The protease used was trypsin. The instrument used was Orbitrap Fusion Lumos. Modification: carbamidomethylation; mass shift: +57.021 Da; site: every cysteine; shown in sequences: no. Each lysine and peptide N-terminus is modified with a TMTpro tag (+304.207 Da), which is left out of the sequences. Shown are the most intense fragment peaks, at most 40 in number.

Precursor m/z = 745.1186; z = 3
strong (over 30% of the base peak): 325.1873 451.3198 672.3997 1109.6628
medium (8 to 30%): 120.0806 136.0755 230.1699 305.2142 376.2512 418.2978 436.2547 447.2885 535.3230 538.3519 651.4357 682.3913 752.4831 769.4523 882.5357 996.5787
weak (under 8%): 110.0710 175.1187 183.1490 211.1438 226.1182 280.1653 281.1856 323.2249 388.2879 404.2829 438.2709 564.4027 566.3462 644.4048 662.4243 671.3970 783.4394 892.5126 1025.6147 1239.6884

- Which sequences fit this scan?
  AAPQPLNLVSSVTLSK
Conf.: 0.99
Runners-up: none

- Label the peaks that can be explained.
  183.1490 -> internal-PL-CO | 211.1438 -> internal-PL | 226.1182 -> internal-PQ | 305.2142 -> intact tag | 325.1873 -> internal-PLN | 376.2512 -> b1+ | 436.2547 -> internal-PQPL | 438.2709 -> internal-PLNL | 447.2885 -> b2+ | 451.3198 -> y1+ | 538.3519 -> y2+ | 644.4048 -> a4+ | 651.4357 -> y3+ | 672.3997 -> b4+ | 752.4831 -> y4+ | 769.4523 -> b5+ | 882.5357 -> b6+ | 996.5787 -> b7+ | 1025.6147 -> y7+ | 1109.6628 -> b8+

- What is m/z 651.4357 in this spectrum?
  Identity of m/z 651.4357: y3+ - the last 3 residues (LSK), charge 1+.

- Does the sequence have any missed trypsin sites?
  Zero missed sites.